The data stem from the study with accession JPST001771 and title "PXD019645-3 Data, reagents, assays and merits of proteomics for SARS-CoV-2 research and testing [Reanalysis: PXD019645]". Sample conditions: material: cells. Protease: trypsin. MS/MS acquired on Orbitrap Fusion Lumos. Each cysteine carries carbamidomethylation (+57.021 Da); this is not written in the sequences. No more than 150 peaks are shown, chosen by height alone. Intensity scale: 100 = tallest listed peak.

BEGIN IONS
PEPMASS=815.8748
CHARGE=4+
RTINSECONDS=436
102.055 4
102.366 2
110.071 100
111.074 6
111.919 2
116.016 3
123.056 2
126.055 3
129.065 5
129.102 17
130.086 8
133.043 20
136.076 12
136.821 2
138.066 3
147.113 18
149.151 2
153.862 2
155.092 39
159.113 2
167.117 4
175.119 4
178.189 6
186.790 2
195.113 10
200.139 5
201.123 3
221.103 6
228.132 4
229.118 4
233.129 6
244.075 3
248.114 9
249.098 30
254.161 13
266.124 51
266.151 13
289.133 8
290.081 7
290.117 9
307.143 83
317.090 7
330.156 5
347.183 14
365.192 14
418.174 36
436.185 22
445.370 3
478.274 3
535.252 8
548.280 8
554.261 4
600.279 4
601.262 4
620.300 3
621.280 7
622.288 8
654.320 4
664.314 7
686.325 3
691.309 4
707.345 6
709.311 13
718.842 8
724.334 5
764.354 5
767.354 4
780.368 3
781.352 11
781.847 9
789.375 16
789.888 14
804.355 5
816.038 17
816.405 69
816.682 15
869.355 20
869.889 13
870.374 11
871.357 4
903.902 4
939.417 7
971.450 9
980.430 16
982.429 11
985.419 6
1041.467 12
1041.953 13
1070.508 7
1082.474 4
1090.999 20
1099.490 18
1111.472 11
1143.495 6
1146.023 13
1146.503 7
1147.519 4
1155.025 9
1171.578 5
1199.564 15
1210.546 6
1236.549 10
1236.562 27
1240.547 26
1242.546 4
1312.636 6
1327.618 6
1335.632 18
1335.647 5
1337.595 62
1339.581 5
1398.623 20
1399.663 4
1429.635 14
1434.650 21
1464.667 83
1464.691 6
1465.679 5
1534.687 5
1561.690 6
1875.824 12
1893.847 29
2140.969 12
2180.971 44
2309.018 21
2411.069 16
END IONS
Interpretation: RPHKEEEEEAYYPPAPPPYSETDSQASR, 90%
Molecular formula: C142H206N38O51; Theoretical neutral mass: 3259.4694 Da; Order taken from the database: R1-P2, H3-E6, E7-Y11, P13-A15, S20-E21, T22-D23, S24-Q25, A26-S27
Identified fragments: imm(E) = 102.055 | imm(H) = 110.071 | imm(H) isotope = 111.074 | imm(Y) = 136.076 | y(1) = 175.119 | b(2) = 254.161 | PPA internal = 266.151 | y(5) = 548.280 | b(11)-NH3++ = 691.309 | y(13)-NH3++ = 709.311 | y(7) = 764.354 | b(12)++ = 781.352 | b(12)++ isotope = 781.847 | b(14)-NH3++ = 869.889 | y(9) = 980.430 | y(10) = 1143.495 | y(11) = 1240.547 | y(22)++ = 1242.546 | y(12) = 1337.595 | b(11) = 1398.623 | y(13) = 1434.650 | b(25)++ = 1464.667 | b(27)-H2O++ = 1534.687 | b(12) = 1561.690
Looks chimeric with: HQVLNDRDEEVELCSSVECK, charge 3, m/z 816.04; its peaks: y(1) = 147.113 | b(2) = 266.124 | y(2) = 307.143 | b(3) = 365.192 | y(3) = 436.185 | b(4) = 478.274 | y(4) = 535.252 | y(5) = 622.288 | b(6) = 707.345 | y(7) = 869.355 | y(8) = 982.429 | y(9) = 1111.472 | y(10) = 1210.546 | b(10) = 1236.562 | b(11) = 1335.632 | y(11) = 1339.581 | y(18) = 2180.971